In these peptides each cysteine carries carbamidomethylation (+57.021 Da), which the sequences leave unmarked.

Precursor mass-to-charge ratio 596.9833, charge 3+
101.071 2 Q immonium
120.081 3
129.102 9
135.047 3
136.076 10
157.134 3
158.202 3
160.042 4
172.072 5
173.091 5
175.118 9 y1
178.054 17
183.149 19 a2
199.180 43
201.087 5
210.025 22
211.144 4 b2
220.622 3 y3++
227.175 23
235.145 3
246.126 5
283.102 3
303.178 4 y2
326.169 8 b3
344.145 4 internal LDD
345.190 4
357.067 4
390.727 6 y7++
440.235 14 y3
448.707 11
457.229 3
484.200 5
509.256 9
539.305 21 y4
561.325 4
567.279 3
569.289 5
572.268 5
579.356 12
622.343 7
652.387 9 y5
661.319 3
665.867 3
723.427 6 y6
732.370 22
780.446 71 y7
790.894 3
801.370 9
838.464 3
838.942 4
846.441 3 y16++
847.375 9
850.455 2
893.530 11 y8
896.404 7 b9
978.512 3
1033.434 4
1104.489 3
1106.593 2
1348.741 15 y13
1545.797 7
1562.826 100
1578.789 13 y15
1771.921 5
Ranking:
1) PLDDGVGNQLGALVHQR (prob. 0.99)
Calculated monoisotopic mass: 1787.9278 Da | Precursor error: +0.1 ppm | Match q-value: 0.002 | Protein match: Far upstream element-binding protein 3 (FUBP3, Q96I24) | Taxon: Homo sapiens | Order not shown by the fragments: G5-Q9

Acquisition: Taxonomy: Homo sapiens. Decoy RNA oligonucleotides made of tandem repeats of a splicing factor binding motif were designed to bind and inhibit RBFOX1/2, PTBP1 and SRSF1. Biotinylated decoys or a scrambled control oligonucleotide were used to pull down proteins from HEK293 nuclear extracts, in triplicate, and the bound proteins were identified by label-free proteomics. Sample conditions: strain: HEK293; material: nuclear extract; extract: biotinylated RNA oligonucleotide pull-down. The digestion used trypsin. The mass spectrometer used for acquisition was Q Exactive. Processing: isotope clusters collapsed and converted to charge 1; other peaks left as measured.